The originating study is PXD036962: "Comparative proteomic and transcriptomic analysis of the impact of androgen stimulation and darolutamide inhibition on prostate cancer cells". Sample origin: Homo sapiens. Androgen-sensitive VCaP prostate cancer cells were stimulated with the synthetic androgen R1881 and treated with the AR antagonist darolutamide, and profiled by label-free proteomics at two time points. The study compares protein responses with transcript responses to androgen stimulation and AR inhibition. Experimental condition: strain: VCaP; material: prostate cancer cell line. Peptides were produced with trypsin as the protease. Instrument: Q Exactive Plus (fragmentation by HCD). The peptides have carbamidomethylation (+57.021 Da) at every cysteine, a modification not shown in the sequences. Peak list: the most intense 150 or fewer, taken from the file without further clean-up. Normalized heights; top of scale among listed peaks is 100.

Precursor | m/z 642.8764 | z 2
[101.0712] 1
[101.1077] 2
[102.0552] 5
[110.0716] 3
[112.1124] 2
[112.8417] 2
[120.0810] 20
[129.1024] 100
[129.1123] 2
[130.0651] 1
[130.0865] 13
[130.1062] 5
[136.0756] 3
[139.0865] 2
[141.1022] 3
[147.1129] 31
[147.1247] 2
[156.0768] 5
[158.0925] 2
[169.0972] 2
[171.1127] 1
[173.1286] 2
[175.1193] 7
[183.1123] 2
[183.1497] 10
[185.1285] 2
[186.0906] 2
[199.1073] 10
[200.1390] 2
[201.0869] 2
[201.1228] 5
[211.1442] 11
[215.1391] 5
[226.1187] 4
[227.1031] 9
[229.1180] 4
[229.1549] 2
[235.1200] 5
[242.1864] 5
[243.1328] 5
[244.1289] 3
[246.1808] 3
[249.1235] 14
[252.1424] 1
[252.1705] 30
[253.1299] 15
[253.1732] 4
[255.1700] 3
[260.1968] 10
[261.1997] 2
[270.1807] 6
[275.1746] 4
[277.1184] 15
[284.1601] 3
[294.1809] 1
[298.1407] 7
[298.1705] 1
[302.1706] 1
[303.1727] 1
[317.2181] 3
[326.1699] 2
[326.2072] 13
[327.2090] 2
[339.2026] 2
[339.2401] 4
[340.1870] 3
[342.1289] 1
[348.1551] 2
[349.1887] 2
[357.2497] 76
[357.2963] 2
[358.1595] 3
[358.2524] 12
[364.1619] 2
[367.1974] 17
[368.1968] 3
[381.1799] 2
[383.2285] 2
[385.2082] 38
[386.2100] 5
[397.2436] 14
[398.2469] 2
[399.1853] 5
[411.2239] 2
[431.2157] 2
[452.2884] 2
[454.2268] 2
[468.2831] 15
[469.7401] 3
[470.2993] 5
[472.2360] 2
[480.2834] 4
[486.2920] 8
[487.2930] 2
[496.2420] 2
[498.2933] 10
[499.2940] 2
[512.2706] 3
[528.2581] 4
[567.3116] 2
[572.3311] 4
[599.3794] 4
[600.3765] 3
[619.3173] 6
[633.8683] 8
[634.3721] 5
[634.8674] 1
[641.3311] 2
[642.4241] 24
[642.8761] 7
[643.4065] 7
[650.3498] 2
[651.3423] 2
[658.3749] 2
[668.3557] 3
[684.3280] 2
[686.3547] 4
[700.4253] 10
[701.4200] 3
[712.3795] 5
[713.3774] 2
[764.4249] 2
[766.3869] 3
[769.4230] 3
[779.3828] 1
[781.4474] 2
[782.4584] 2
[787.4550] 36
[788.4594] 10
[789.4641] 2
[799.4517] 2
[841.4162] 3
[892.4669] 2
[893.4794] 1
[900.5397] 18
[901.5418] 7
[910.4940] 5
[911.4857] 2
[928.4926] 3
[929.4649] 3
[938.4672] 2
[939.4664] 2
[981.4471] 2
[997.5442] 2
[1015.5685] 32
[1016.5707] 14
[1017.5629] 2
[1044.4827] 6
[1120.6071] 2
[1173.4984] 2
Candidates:
#1 [+27.9949]-IKDLSTIEPLK	45%
#2 [+27.9949]-LKDISTLEPLK	45%
The I/L forms fit the peaks equally well.
Neutral mass: 1283.738 Da
Fragment ions under the best match: imm K = 101.1077 | imm E = 102.0552 | y1-H2O = 129.1024 | y1-NH3 = 130.0865 | y1 = 147.1129 | int LS-CO = 173.1286 | int LS-H2O = 183.1123 | int PL-CO = 183.1497 | int EP-CO = 199.1073 | int LS = 201.1228 | int PL = 211.1442 | int TI = 215.1391 | int EP = 227.1031 | int DL = 229.1180 | a2 = 242.1864 | int IE = 243.1328 | int KD = 244.1289 | b2-H2O = 252.1705 | b2-H2O 13C = 253.1732 | y2 = 260.1968 | y2 13C = 261.1997 | b2 = 270.1807 | b5-H2O²⁺ = 284.1601 | int LST = 302.1706 | y3-H2O = 339.2401 | int IEP = 340.1870 | y3 = 357.2497 | y3 13C = 358.2524 | b3-H2O = 367.1974 | b3-H2O 13C = 368.1968 | b3 = 385.2082 | b3 13C = 386.2100 | int STIE = 431.2157 | y4-H2O = 468.2831 | a4 = 470.2993 | b4-H2O = 480.2834 | y4 = 486.2920 | y4 13C = 487.2930 | b4 = 498.2933 | b4 13C = 499.2940 | b5-H2O = 567.3116 | y10²⁺ = 572.3311 | y5 = 599.3794 | precursor-H2O²⁺ = 633.8683 | precursor-H2O²⁺ 13C = 634.3721 | precursor²⁺ = 642.8761 | b6-H2O = 668.3557 | y6 = 700.4253 | b7-H2O = 781.4474 | y7 = 787.4550 | y7 13C = 788.4594 | y7 13C2 = 789.4641 | b7 = 799.4517 | y8 = 900.5397 | y8 13C = 901.5418 | b8-H2O = 910.4940 | b8 = 928.4926 | y9 = 1015.5685 | y9 13C = 1016.5707